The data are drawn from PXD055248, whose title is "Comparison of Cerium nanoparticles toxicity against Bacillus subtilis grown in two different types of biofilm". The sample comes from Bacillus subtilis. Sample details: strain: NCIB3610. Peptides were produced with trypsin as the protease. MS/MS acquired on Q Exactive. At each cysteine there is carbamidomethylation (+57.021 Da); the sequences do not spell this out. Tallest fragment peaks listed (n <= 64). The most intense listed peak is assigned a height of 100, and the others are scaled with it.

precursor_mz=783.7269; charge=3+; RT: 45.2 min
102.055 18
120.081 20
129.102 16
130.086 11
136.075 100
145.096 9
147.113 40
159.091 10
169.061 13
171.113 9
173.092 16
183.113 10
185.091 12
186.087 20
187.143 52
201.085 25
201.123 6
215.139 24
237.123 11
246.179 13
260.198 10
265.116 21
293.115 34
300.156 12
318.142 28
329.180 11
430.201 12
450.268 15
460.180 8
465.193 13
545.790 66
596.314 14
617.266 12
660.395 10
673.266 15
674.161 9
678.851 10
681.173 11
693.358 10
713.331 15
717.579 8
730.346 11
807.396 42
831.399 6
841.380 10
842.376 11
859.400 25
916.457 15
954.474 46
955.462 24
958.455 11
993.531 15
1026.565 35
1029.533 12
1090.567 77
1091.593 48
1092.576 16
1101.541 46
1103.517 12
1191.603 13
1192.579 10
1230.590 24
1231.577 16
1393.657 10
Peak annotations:
* 147.113 = y1 +K
* 260.198 = y2 +I
* 187.143 = y3 2+ +L
* 660.395 = y6 +GET
* 993.531 = y9 +SVM[Oxidation]
* 1090.567 = y10 +P
* 545.790 = y10 2+
* 1191.603 = y11 +T
* 596.314 = y11 2+
* 215.139 = b2 +TL
* 329.180 = b3 +N
* 617.266 = b6 +ACG
* 730.346 = b7 +I
* 859.400 = b8 +E
* 958.455 = b9 +V
* 129.102 = y1-H2O
* 130.086 = y1-NH3
* 713.331 = b7-NH3
* 841.380 = b8-H2O
* 842.376 = b8-NH3
* 831.399 = a8
* 300.156 = internal-GIE
* 460.180 = internal-CGIE
* 102.055 = Imm-E
Candidates:
1. TLNACGIEVAETPSVM[Oxidation]GETLIK (99%)
Modifications: oxidation on M16; Precursor error: -0.6 ppm; Explained intensity: 38%; Backbone bonds with an ion: 13 of 21; Species: Bacillus subtilis; Order taken from the database: T1-L2, A4-G6, A10-E11, S14-M16, G17-T19